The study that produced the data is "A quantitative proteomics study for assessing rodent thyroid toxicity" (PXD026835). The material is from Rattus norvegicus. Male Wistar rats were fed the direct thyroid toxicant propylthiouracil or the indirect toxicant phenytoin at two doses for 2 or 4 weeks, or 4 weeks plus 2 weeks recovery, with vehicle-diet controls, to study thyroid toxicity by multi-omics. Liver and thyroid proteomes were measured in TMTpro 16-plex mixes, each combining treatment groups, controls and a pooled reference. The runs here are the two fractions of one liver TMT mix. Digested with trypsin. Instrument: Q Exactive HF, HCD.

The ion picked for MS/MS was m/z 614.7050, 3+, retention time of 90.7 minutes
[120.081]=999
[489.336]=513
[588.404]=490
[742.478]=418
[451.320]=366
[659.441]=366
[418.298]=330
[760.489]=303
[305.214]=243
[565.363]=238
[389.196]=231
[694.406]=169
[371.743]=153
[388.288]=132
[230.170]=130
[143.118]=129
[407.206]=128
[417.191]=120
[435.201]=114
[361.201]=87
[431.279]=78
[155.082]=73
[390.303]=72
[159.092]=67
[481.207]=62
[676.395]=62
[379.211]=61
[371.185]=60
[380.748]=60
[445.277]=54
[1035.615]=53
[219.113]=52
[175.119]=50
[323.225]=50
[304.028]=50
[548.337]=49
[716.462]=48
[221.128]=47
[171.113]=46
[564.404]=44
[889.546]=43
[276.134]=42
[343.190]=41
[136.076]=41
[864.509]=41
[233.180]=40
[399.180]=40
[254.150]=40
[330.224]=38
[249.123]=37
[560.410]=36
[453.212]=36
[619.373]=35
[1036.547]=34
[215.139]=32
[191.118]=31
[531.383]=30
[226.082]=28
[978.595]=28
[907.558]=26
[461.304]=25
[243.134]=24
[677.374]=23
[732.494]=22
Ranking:
1) [TMTpro]-LAVATFAGIENK[TMTpro]	almost certain
Modified residues: a TMTpro tag on the N-terminus and a TMTpro tag on K12 | Molecular formula: C72[13C]14H142N16[15N]4O23 | Matched intensity: 70% | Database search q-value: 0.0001 | Source protein: Electrogenic aspartate/glutamate antiporter SLC25A13, mitochondrial (Slc25a13, F1LZW6) | Protein positions: 643-654 | Precursor neutral mass: 1841.093 Da | Order taken from the database: none
Labelled peaks: 120.081 imm. F | 143.118 AV-CO internal | 171.113 AV internal | 191.118 FA-CO internal | 215.139 IE-CO internal | 219.113 FA internal | 221.128 TF-CO internal | 243.134 IE internal | 249.123 TF internal | 276.134 FAG internal | 305.214 tag ion | 390.303 a1 | 418.298 b1 | 451.320 y1 | 489.336 b2 | 548.337 y2-NH3 | 560.410 a3 | 565.363 y2 | 588.404 b3 | 659.441 b4 | 676.395 y3-H2O | 677.374 y3-NH3 | 694.406 y3 | 732.494 a5 | 742.478 b5-H2O | 760.489 b5 | 864.509 y5 | 889.546 b6-H2O | 907.558 b6 | 978.595 b7 | 1035.615 b8